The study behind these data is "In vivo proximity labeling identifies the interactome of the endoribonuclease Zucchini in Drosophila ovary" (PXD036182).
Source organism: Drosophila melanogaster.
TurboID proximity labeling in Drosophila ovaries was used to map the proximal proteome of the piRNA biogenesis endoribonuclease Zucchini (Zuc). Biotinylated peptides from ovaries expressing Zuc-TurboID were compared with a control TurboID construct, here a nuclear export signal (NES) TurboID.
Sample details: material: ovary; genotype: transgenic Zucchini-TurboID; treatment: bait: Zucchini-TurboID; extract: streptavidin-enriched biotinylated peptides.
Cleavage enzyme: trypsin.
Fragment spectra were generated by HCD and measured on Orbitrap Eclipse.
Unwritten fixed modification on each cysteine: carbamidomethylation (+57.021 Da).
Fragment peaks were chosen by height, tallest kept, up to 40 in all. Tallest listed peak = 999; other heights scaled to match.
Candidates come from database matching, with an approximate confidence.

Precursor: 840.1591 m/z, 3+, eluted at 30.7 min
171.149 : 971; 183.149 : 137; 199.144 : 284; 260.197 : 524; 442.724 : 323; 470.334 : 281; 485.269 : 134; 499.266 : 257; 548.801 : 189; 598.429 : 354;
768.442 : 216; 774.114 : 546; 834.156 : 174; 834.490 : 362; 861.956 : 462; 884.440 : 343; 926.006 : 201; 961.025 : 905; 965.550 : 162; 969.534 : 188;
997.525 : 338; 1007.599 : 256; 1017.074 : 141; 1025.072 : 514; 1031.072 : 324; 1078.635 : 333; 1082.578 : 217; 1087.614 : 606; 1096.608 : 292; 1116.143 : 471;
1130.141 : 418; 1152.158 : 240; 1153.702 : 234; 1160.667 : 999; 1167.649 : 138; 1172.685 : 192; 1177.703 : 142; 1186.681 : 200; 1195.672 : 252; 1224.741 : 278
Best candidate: VVPSANRAMVGIVAGGGRIDKPILK
How sure: 0.90
Elemental formula: C111H196N34O30S
Share of listed intensity explained: 57%
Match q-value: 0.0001
Marked peaks: 171.149: a_2, 199.144: b_2, 260.197: y_2, 470.334: y_4, 598.429: y_5, 774.114: y_23^3+, 834.156: prec-H2O^3+, 834.490: prec-NH3^3+, 961.025: b_20^2+, 1025.072: b_21^2+, 1082.578: b_11, 1130.141: b_23^2+, 1152.158: y_23-NH3^2+, 1153.702: y_11, 1160.667: y_23^2+, 1186.681: b_24^2+, 1195.672: b_12, 1224.741: y_12